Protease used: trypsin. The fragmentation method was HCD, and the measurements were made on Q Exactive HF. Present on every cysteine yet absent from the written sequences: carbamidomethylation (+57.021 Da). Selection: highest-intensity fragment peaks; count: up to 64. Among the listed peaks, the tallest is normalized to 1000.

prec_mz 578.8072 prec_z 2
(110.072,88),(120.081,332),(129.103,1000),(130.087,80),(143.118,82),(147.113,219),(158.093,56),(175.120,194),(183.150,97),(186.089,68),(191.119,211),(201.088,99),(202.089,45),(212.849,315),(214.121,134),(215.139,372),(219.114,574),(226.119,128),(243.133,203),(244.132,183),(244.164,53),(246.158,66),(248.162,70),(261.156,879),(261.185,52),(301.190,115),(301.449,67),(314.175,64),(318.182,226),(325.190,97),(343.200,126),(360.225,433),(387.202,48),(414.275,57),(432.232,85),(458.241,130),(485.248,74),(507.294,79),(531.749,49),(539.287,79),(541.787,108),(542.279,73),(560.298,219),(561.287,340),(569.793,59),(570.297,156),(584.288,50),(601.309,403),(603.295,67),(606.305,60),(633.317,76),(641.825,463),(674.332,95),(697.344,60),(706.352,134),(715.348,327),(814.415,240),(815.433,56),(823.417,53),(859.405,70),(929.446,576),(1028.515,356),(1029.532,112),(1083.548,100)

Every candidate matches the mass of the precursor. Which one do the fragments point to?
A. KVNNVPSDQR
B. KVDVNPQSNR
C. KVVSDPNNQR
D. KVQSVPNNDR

Best fit: B
Matched fragment ions of the b and y series: 3 for A, 7 for B, 4 for C and 3 for D.

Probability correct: 99%
Fragment annotation: y(1) +R at 175.12; y(5) at 601.31; y(6) +N at 715.35; y(7) +V at 814.42; y(8) +D at 929.45; y(9) +V at 1028.52; b(3) +KVD at 343.20; y(1)-NH3 at 158.09; y(5)-NH3 at 584.29; y(6)-H2O at 697.34; b(3)-H2O at 325.19; b(5)-NH3 at 539.29; b(6)-H2O^2+ at 318.18; prec-H2O^2+ at 569.79; prec-NH3^2+ at 570.30